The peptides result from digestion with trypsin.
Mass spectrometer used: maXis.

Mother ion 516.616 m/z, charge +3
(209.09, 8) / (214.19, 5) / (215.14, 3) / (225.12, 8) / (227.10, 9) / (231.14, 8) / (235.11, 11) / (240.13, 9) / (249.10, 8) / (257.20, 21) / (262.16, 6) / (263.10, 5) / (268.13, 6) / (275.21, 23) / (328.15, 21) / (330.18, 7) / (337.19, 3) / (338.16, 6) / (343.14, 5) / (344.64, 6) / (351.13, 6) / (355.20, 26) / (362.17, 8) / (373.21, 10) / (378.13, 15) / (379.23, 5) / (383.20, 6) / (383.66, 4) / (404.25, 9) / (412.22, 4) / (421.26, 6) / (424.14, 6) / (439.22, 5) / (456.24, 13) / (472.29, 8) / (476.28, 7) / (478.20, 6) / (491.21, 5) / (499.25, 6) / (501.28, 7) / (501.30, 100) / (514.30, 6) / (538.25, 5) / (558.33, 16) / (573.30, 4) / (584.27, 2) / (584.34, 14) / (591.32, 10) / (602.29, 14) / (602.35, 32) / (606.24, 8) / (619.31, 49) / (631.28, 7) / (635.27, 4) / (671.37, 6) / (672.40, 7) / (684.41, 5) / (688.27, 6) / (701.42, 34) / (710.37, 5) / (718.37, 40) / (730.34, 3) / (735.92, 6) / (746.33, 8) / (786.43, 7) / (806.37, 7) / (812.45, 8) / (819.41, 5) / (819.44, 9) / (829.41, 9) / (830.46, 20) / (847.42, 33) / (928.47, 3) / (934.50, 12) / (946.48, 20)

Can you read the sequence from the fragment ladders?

The neutral mass of the precursor (m/z 516.616, 3+) is 1546.826 Da.

y series, C-terminal residue first, counted from water plus a proton (19.018):
y2 275.21: +256.19 = a mass that would fit K + K
y3 404.25: +129.04 = E
y4 501.30: +97.05 = P
y5 602.35: +101.05 = T
y6 701.42: +99.07 = V
y7 830.46: +129.04 = E
What remains between the final y ion and the whole peptide (MH+)? 717.37 = a gap of unknown composition

Reading the b ions from the N-terminus, with a proton (1.007) as the start:
b? 619.31: +618.30 = a gap of unknown composition
b? 718.37: +99.06 = V
b? 847.42: +129.05 = E
b? 946.48: +99.06 = V

So far the sequence reads <618.30>VEVTPE<256.19>, with masses in place of the unread parts.

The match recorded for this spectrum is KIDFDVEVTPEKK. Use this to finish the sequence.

618.30 = KIDFD (calculated 618.301)
256.19 = KK (calculated 256.190)
Calculated mass 1546.824 Da; observed 1546.826 Da.

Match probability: 99%
Peak annotations: a(2) 214.19 | int PE 227.10 | int DF-CO 235.11 | y(2)-H2O 257.20 | int DF 263.10 | y(2) 275.21 | int TPE 328.15 | int PEK 355.20 | int FDV 362.17 | int DFD 378.13 | y(3) 404.25 | y(4) 501.30 | y(5)-H2O 584.34 | a(5) 591.32 | b(5)-NH3 602.29 | y(5) 602.35 | b(5) 619.31 | y(6) 701.42 | y(12)^2 710.37 | b(6) 718.37 | y(7)-H2O 812.45 | b(7)-H2O 829.41 | y(7) 830.46 | b(7) 847.42 | b(8)-H2O 928.47 | b(8) 946.48